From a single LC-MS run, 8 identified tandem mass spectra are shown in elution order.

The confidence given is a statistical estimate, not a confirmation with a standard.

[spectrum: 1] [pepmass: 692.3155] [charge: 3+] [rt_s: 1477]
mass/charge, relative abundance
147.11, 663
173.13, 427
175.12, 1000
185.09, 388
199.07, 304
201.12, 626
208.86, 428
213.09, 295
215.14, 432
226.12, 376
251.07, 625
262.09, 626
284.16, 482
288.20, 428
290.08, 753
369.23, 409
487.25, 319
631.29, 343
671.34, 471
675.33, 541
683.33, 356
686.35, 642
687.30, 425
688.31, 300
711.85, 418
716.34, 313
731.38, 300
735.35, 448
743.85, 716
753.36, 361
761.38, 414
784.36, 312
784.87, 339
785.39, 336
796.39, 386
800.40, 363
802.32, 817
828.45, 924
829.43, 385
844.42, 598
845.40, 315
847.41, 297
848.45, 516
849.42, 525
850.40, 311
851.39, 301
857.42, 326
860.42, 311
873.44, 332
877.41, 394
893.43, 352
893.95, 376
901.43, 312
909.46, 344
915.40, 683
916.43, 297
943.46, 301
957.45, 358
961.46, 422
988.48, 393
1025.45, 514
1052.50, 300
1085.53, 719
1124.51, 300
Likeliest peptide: C(+57.02)EVSLPQHVNSAAC(+57.02)M(+15.99)SLR
Match confidence: 0.90
Alternative assignments: none close
Modifications: carbamidomethylation on C1, carbamidomethylation on C14 and oxidation on M15 | Order not shown by the fragments: C1-E2, V3-S4, P6-Q7, N10-S16
Marked peaks: {"y1": 175.12, "y2": 288.20, "y9": 1025.45, "y10": 1124.51, "y11(2+)": 631.29, "y13(2+)": 743.85, "y14(2+)": 800.40, "y16(2+)": 893.43, "b2": 290.08, "y8-64": 847.41, "y9-64": 961.46, "y13-64(2+)": 711.85, "a2": 262.09}

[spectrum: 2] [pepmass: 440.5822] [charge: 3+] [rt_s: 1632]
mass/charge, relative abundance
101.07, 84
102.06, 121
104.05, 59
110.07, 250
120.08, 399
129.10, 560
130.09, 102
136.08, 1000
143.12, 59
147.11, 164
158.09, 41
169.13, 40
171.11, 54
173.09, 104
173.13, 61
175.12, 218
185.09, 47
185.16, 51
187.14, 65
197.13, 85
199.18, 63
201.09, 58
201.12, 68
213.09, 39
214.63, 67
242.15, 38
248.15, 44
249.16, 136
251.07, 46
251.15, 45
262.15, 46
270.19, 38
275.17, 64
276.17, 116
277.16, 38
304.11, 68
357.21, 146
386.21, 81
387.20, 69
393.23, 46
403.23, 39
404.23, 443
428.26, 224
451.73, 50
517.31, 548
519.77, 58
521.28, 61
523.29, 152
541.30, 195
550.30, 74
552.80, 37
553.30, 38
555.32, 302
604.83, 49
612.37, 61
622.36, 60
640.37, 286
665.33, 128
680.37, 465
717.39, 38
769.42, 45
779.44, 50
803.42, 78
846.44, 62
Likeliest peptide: KLDPSVYLQTR
Match confidence: 0.99
Alternative assignments: none close
Modifications: none | Order not shown by the fragments: K1-D3, P4-S5
Marked peaks: {"y1": 175.12, "y2": 276.17, "y3": 404.23, "y4": 517.31, "y5": 680.37, "y6": 779.44, "b3": 357.21, "b5": 541.30, "b6": 640.37, "y1-17": 158.09, "y3-18": 386.21, "y3-17": 387.20, "b5-18": 523.29, "b5-18(2+)": 262.15, "b6-18": 622.36, "a6": 612.37, "int. PS": 185.09, "int. DP": 213.09, "int. LQ": 242.15, "int. YL-28": 249.16, "int. YL": 277.16, "immonium Q": 101.07, "immonium Y": 136.08}

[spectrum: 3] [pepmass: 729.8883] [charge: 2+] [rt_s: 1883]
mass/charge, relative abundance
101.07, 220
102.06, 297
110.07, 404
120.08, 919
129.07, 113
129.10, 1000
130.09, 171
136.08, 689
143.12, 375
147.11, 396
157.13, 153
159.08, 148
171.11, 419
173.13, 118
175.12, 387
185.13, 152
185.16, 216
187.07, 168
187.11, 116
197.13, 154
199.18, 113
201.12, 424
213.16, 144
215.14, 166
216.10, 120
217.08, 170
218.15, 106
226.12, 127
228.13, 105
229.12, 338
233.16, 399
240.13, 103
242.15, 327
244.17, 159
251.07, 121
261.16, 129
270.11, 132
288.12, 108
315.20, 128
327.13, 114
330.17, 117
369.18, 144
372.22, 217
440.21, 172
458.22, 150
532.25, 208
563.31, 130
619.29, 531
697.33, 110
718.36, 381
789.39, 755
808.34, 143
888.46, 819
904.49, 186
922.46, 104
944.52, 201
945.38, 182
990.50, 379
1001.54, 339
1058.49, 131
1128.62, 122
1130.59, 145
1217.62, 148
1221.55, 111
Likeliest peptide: GIASEIVAVSC(+57.02)GPAK
Match confidence: 0.99
Alternative assignments: none close
Modifications: carbamidomethylation on C11 | Order not shown by the fragments: G1-I2
Marked peaks: {"y1": 147.11, "y2": 218.15, "y3": 315.20, "y4": 372.22, "y5": 532.25, "y6": 619.29, "y7": 718.36, "y8": 789.39, "y9": 888.46, "y10": 1001.54, "y11": 1130.59, "y12": 1217.62, "b2": 171.11, "b3": 242.15, "b5": 458.22, "y1-18": 129.10, "y1-17": 130.09, "y2-17": 201.12, "b5-18": 440.21, "a2": 143.12, "int. GPA": 226.12, "int. ASE-18": 270.11, "int. ASE": 288.12, "int. SEI": 330.17, "immonium E": 102.06}

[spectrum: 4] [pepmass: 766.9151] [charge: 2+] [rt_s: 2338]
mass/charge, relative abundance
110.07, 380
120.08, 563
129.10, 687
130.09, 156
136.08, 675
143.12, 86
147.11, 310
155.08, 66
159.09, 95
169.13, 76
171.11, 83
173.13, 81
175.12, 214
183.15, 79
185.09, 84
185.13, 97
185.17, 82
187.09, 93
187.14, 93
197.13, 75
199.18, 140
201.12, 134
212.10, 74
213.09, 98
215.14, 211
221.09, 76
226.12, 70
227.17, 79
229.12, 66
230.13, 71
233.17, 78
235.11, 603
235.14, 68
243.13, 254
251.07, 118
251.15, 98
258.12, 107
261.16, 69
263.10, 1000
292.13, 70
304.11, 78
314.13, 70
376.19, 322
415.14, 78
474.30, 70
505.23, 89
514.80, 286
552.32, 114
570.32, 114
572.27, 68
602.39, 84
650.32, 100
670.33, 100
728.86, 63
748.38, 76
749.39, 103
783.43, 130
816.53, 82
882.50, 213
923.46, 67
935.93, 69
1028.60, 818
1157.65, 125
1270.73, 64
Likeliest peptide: DFLEPDTIKDLVK
Match confidence: 0.99
Alternative assignments: none close
Modifications: none | Order not shown by the fragments: D1-F2, P5-I8, D10-V12
Marked peaks: {"y1": 147.11, "y4": 474.30, "y5": 602.39, "y9": 1028.60, "y9(2+)": 514.80, "y10": 1157.65, "y11": 1270.73, "b2": 263.10, "b3": 376.19, "b4": 505.23, "y1-18": 129.10, "y1-17": 130.09, "y10-18(2+)": 570.32, "a2": 235.11, "int. PD-28": 185.09, "int. TI-28": 187.14, "int. TI-18": 197.13, "int. DL-28": 201.12, "int. PD": 213.09, "int. TI": 215.14, "int. DL": 229.12, "int. FL-28": 233.17, "int. LE": 243.13, "int. FL": 261.16, "int. PDT": 314.13, "immonium F": 120.08}

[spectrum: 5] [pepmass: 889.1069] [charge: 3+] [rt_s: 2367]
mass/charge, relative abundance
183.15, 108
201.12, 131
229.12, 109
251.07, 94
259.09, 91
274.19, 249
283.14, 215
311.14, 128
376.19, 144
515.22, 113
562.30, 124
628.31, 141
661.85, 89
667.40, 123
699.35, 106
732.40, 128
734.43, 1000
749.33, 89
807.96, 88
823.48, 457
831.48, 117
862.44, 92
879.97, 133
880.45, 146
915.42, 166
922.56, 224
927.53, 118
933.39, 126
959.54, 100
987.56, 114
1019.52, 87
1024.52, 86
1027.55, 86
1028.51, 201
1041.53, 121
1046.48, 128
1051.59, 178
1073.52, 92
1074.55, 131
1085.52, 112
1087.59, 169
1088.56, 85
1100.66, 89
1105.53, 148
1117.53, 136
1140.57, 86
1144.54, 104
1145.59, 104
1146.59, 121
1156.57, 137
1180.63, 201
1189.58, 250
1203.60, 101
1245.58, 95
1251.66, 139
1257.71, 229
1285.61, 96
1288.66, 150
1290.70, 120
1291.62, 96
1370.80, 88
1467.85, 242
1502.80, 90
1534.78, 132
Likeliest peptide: TFEHIASEIGAEEAEEVGVEHLLR
Match confidence: 0.99
Alternative assignments: none close
Modifications: none | Order not shown by the fragments: T1-H4, S7-E8, G18-V19, E20-L22, L23-R24
Marked peaks: {"y5": 667.40, "y7": 823.48, "y8": 922.56, "y9": 1051.59, "y10": 1180.63, "y11": 1251.66, "y19(2+)": 1019.52, "b4": 515.22, "b5": 628.31, "b6": 699.35, "b8": 915.42, "b9": 1028.51, "b10": 1085.52, "b11": 1156.57, "b12": 1285.61, "b22(2+)": 1189.58}

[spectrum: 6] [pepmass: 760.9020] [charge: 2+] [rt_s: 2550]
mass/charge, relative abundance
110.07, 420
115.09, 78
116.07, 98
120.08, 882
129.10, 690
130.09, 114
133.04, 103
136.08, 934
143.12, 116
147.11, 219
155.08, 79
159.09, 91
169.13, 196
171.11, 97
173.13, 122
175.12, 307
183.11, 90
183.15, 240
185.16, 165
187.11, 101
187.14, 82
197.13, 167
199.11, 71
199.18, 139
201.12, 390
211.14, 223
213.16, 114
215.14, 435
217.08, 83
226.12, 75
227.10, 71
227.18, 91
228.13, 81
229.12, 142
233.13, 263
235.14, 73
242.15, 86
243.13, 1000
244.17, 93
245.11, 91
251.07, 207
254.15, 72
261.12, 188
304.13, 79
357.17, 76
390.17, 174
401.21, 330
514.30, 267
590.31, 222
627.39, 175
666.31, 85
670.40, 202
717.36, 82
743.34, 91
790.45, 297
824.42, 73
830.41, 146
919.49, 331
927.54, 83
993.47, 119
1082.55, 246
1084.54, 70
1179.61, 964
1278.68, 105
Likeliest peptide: LEVPYEYLLPER
Match confidence: 0.99
Alternative assignments: none close
Modifications: none | Order not shown by the fragments: L1-E2, P10-E11
Marked peaks: {"y1": 175.12, "y3": 401.21, "y4": 514.30, "y5": 627.39, "y6": 790.45, "y7": 919.49, "y8": 1082.55, "y9": 1179.61, "y9(2+)": 590.31, "y10": 1278.68, "b2": 243.13, "a2": 215.14, "int. VP-28": 169.13, "int. LP-28": 183.15, "int. VP": 197.13, "int. PE-28": 199.11, "int. LL-28": 199.18, "int. EV-28": 201.12, "int. LP": 211.14, "int. PE": 227.10, "int. LL": 227.18, "int. EV": 229.12, "int. PY-28": 233.13, "int. PY": 261.12, "int. PYE": 390.17, "immonium Y": 136.08}

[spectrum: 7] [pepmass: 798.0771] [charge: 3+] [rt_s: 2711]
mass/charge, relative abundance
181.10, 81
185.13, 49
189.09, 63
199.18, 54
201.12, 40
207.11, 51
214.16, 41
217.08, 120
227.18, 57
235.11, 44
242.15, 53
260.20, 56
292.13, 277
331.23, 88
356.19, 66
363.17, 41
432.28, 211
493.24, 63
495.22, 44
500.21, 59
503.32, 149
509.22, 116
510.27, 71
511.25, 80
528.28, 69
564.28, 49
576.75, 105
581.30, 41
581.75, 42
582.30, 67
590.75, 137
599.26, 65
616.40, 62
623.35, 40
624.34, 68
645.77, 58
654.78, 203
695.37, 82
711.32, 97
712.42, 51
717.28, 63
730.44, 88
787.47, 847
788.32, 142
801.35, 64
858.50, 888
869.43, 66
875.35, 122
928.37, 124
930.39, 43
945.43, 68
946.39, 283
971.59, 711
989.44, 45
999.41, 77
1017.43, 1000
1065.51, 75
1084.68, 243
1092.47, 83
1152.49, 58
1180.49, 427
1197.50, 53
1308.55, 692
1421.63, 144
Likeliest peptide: SEFTDHASAAYQILAGNLATAIK
Match confidence: 0.99
Alternative assignments: none close
Modifications: none | Order not shown by the fragments: S1-E2, F3-H6, I22-K23
Marked peaks: {"y2": 260.20, "y3": 331.23, "y4": 432.28, "y5": 503.32, "y6": 616.40, "y7": 730.44, "y8": 787.47, "y9": 858.50, "y10": 971.59, "y11": 1084.68, "b2": 217.08, "b6": 717.28, "b7": 788.32, "b8": 875.35, "b9": 946.39, "b10": 1017.43, "b10(2+)": 509.22, "b11": 1180.49, "b11(2+)": 590.75, "b12": 1308.55, "b12(2+)": 654.78, "b13": 1421.63, "b13(2+)": 711.32, "b9-18": 928.37, "b10-18": 999.41, "b10-18(2+)": 500.21, "b11-18(2+)": 581.75, "b12-18(2+)": 645.77, "a2": 189.09, "a10": 989.44, "a11": 1152.49, "int. LA": 185.13, "int. IL-28": 199.18, "int. AY-28": 207.11, "int. QI-28": 214.16, "int. IL": 227.18, "int. AY": 235.11, "int. QI": 242.15, "int. YQ": 292.13, "int. LAGN": 356.19, "int. AYQ": 363.17}

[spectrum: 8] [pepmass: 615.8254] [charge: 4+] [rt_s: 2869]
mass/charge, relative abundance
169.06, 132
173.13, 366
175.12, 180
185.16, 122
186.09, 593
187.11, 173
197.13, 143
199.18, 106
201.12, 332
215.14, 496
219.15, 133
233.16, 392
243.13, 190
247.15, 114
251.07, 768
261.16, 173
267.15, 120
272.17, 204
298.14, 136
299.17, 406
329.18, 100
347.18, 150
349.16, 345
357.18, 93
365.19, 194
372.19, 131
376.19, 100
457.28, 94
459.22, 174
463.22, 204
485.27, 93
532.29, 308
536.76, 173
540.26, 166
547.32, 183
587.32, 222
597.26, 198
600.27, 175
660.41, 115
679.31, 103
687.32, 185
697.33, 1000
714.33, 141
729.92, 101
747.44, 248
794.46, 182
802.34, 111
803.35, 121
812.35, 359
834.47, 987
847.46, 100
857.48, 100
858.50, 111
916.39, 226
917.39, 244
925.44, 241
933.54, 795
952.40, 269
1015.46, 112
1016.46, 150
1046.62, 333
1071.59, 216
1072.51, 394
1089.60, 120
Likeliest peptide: ELFIKPFVDVTVFIDPHDSNK
Match confidence: 0.90
Alternative assignments: none close
Modifications: none | Order not shown by the fragments: E1-L2, F3-D9, V10-V12, D18-S19, N20-K21
Marked peaks: {"y2": 261.16, "y4": 463.22, "y5": 600.27, "y6": 697.33, "y6(2+)": 349.16, "y7": 812.35, "y8": 925.44, "y9": 1072.51, "y9(2+)": 536.76, "b2": 243.13, "b9": 1089.60, "y6-18": 679.31, "b3-18": 372.19, "b4-18": 485.27, "b7-18": 857.48, "b9-18": 1071.59, "a2": 215.14, "int. FID": 376.19, "int. PFVD": 459.22}

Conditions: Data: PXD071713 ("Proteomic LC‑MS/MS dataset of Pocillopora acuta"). Source species: Pocillopora acuta. Conditions of this sample: material: whole larvae (pool of 10); time: planula larva. The digesting enzyme was trypsin. Fragment spectra were generated by HCD and measured on Q Exactive HF.